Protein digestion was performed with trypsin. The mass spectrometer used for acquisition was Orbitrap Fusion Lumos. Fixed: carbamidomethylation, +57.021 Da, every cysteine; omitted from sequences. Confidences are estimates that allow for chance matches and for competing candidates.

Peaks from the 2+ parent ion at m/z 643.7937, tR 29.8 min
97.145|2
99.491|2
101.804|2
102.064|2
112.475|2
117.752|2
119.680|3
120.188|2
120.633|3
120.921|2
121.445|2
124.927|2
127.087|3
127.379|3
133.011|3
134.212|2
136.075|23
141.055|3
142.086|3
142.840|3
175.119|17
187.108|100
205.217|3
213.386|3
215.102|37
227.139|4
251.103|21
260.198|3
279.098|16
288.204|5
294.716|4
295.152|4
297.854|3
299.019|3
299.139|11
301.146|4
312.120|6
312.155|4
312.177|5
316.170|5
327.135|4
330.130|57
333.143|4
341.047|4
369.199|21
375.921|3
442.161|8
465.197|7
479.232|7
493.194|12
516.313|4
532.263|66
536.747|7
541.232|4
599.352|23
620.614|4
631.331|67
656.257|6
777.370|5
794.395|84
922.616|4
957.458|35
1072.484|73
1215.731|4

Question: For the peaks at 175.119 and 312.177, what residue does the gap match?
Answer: They sit 137.058 apart, and that matches histidine (H) (residue mass 137.059).

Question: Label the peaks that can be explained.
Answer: 175.119 (y1), 312.177 (y2), 369.199 (y3), 532.263 (y4), 631.331 (y5), 316.170 (y5^2), 794.395 (y6), 957.458 (y7), 479.232 (y7^2), 1072.484 (y8), 536.747 (y8^2), 215.102 (b2), 330.130 (b3), 493.194 (b4), 656.257 (b5), 295.152 (y2-17), 777.370 (y6-17), 312.120 (b3-18), 187.108 (a2), 465.197 (a4), 251.103 (int. DY-28), 279.098 (int. DY), 299.139 (int. YY-28), 327.135 (int. YY), 442.161 (int. DYY), 541.232 (int. VDYY), 136.075 (imm(Y))

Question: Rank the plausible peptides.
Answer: DVDYYVYGHR
P(correct): 99%

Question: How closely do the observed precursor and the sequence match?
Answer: The mass error is +0.1 ppm, as the calculated m/z is 643.7937.

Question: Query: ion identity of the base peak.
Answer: The peak at m/z 187.108 is assigned to a2, which represents the first 2 residues (DV), charge 1+, minus CO.